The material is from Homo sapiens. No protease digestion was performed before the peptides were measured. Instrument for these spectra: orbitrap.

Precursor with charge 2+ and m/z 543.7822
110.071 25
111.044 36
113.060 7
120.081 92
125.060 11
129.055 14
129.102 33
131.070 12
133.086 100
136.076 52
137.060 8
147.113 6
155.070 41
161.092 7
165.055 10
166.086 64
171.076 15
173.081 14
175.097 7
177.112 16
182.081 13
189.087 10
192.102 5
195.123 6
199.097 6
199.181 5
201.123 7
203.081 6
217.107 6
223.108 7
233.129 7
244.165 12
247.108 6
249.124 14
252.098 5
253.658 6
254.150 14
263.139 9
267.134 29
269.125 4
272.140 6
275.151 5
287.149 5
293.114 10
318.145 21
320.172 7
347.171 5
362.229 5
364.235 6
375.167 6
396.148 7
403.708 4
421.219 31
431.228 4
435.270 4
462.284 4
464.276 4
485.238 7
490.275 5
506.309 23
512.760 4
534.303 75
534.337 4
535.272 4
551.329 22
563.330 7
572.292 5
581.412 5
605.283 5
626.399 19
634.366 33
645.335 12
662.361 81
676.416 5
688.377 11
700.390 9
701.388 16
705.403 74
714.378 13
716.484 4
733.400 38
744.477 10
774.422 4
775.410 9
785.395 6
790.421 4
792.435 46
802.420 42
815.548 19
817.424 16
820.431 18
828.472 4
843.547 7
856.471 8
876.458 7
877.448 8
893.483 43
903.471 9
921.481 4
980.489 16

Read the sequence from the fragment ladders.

Since the precursor at m/z 543.7822 has charge 2+, its neutral mass is 1085.550 Da.

Start at 1.007 (a proton) and follow the b series from the N-terminus:
b2 320.172: +319.165 = maybe R + Y; order not shown
b3 421.219: +101.047 = T
b4 534.303: +113.084 = L/I
b5 662.361: +128.058 = Q
b6 733.400: +71.039 = A
b7 820.431: +87.031 = S
b8 921.481: +101.050 = T
Interval from the last b ion to the full peptide (MH+ less H2O): 147.07 = F

Partial sequence: (319.165 Da)TLQASTF. Mass does not tell L from I, so L stands for either.

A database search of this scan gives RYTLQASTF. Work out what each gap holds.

319.165 = RY (calculated 319.164)
Its calculated mass is 1085.551 Da, and the precursor gives 1085.550.

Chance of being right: 99%
Annotation:
120.081,immonium F
136.076,immonium Y
166.086,y1+
249.124,y2-H2O+
267.134,y2+
320.172,b2+
421.219,b3+
506.309,a4+
534.303,b4+
535.272,prec-NH3++
634.366,a5+
645.335,b5-NH3+
662.361,b5+
705.403,a6+
733.400,b6+
792.435,a7+
802.420,b7-H2O+
820.431,b7+
893.483,a8+
903.471,b8-H2O+
921.481,b8+